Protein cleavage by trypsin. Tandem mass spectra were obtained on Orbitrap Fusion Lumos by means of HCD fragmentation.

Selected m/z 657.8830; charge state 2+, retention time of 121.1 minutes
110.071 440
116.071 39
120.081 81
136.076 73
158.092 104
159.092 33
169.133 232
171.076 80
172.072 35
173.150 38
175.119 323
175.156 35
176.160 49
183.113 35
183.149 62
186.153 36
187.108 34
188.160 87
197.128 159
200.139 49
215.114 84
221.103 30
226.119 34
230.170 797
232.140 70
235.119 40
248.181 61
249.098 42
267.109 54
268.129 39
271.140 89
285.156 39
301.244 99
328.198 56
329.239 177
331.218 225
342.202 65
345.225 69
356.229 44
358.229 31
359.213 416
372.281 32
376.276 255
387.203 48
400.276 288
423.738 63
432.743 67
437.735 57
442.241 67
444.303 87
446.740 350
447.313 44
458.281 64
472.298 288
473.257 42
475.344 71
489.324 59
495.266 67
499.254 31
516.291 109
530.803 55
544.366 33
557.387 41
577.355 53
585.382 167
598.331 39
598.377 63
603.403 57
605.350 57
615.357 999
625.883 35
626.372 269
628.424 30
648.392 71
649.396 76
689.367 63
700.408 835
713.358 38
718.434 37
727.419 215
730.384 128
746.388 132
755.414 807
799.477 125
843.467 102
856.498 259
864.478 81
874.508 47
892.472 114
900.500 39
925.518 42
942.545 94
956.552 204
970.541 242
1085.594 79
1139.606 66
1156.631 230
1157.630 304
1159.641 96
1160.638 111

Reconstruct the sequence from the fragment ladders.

Charge 2+ and m/z 657.8830 put the neutral mass of the precursor at 1313.751 Da.

The y ladder begins at 19.018 (water plus a proton) and is read from the C-terminus:
y1 175.119: +156.101 = R
y2 232.140: +57.021 = G
y3 345.225: +113.085 = L/I
y5 516.291: +171.066 = a gap that could be G + N
y6 615.357: +99.066 = V
y7 730.384: +115.027 = D
y8 843.467: +113.083 = L/I
y9 956.552: +113.085 = L/I
Final y -> MH+: 358.21 = E with the terminal +229.16

The b ladder begins at 1.007 (a proton) and is read from the N-terminus:
b1 359.213: +358.206 = E with the terminal +229.16
b2 472.298: +113.085 = L/I
b3 585.382: +113.084 = L/I
b4 700.408: +115.026 = D
b5 799.477: +99.069 = V
b6 856.498: +57.021 = G
b7 970.541: +114.043 = N
Last b ion to MH+ minus water: 326.21 = an unassigned stretch

Spectrum assigned to [+229.1629]-ELLDVGNIGR (calc. 1313.751 Da). Caveat: nothing in these steps tells L from I.

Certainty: almost certain
Annotation: {"y1-NH3": 158.09, "y1": 175.12, "y2-NH3": 215.11, "tag ion": 230.17, "y2": 232.14, "int VGN": 271.14, "int GNI": 285.16, "y3-NH3": 328.20, "a1": 331.22, "int LLD": 342.20, "y3": 345.23, "b1": 359.21, "y4-NH3": 442.24, "a2": 444.30, "b2": 472.30, "y5": 516.29, "a3": 557.39, "b3": 585.38, "y6-NH3": 598.33, "y6": 615.36, "b4": 700.41, "y7-NH3": 713.36, "y7": 730.38, "b5": 799.48, "y8": 843.47, "b6": 856.50, "a7": 942.55, "y9": 956.55, "b7": 970.54}